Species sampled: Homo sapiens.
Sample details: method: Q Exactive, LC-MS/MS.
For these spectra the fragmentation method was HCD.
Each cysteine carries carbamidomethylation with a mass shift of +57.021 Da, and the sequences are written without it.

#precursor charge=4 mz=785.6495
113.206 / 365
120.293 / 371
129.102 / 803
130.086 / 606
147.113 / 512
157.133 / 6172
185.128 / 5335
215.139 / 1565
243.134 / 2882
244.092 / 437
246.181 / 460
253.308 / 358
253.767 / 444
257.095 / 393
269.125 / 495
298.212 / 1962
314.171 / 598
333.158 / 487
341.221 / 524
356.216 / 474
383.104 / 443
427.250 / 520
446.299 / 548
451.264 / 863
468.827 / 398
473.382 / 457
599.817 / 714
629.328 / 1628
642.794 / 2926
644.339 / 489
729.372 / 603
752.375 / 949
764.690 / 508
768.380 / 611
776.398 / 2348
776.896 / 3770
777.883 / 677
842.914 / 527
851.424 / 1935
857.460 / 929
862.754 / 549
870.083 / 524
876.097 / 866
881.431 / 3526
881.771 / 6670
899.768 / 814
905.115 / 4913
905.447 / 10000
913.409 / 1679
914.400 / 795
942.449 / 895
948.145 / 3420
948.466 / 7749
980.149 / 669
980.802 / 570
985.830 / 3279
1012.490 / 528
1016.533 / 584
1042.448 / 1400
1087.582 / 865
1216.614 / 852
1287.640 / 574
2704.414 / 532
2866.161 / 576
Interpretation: ALLEAGQARDAQDVQASQAEADQQQTRLK [good]
Molecular formula: C128H215N43O49
Calculated monoisotopic mass: 3138.5654 Da
Error: +1.1 ppm
From protein: Ribosome-binding protein 1 (RRBP1, Q9P2E9)
Organism: Homo sapiens
Fragment ions:
147.113,y1
451.264,y7(2+)
1016.533,y8
1087.582,y9
1216.614,y10
1287.640,y11
644.339,y11(2+)
851.424,y15(2+)
881.431,y24(3+)
905.115,y25(3+)
948.145,y26(3+)
985.830,y27(3+)
185.128,b2
298.212,b3
427.250,b4
129.102,y1-18
130.086,y1-17
599.817,y10-18(2+)
842.914,y15-17(2+)
157.133,a2
314.171,LEA internal
356.216,LLE internal
881.771,y24(3+) 13C
905.447,y25(3+) 13C